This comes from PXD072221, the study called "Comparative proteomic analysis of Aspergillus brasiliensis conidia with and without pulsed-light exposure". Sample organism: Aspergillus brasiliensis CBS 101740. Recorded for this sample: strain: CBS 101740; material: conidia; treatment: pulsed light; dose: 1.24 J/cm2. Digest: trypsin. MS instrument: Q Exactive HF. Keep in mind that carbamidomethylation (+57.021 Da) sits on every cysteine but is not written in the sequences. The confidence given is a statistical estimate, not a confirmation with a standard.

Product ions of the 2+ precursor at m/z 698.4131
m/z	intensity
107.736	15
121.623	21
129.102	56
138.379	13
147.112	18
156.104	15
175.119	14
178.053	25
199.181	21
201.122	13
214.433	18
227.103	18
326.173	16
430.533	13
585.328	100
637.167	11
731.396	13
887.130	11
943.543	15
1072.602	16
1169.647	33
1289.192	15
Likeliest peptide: LIPEVIGREIEK
Estimated probability: 0.90
Modified residues: none | Molecular formula: C63H110N16O19 | Theoretical neutral mass: 1394.8133 Da | Intensity explained: 63% | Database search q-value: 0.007
Peaks accounted for: 129.102 = y1-H2O; 147.112 = y1; 199.181 = a2; 227.103 = int PE; 326.173 = int PEV; 585.328 = y10 2+; 731.396 = y6; 943.543 = y8; 1072.602 = y9; 1169.647 = y10